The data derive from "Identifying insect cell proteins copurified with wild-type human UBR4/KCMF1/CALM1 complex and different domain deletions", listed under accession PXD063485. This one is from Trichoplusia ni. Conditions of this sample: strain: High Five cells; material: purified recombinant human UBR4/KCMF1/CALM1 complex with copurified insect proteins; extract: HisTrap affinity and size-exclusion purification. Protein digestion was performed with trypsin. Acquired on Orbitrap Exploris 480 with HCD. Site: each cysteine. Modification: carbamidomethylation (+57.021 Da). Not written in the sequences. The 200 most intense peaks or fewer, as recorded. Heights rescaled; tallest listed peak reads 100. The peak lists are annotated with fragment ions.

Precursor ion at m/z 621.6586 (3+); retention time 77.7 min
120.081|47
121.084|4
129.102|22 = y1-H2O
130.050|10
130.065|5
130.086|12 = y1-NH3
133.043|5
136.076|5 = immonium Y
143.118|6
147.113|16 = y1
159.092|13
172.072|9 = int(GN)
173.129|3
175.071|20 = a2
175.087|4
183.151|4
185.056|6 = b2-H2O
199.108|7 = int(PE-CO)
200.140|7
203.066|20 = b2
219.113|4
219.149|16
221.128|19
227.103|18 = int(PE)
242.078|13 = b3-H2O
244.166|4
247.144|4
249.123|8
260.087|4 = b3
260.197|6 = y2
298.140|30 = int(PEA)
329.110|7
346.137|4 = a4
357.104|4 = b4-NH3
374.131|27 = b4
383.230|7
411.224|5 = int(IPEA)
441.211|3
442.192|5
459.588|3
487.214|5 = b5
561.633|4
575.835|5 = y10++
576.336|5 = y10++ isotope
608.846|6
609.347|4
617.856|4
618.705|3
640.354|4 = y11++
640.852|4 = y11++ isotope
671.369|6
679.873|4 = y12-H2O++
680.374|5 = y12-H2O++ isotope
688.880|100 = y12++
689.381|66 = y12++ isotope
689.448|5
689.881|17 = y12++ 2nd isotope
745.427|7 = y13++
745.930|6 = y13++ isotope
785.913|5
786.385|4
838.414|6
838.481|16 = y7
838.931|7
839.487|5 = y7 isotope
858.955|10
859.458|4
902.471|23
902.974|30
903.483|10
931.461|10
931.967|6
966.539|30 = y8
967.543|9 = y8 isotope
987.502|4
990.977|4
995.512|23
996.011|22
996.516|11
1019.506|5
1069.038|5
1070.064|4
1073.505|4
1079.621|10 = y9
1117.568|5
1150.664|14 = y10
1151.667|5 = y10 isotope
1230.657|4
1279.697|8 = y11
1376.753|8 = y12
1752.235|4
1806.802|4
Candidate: DSGNIPEAIQSYRTALK [confident]
Modifications: none | Chemical formula: C80H131N23O28 | Theoretical neutral mass: 1861.9534 Da | Intensity explained: 56% | Backbone bonds with an ion: 11 of 16 | Neutral mass: 1861.954 Da | Order taken from the database: D1-S2, S11-A15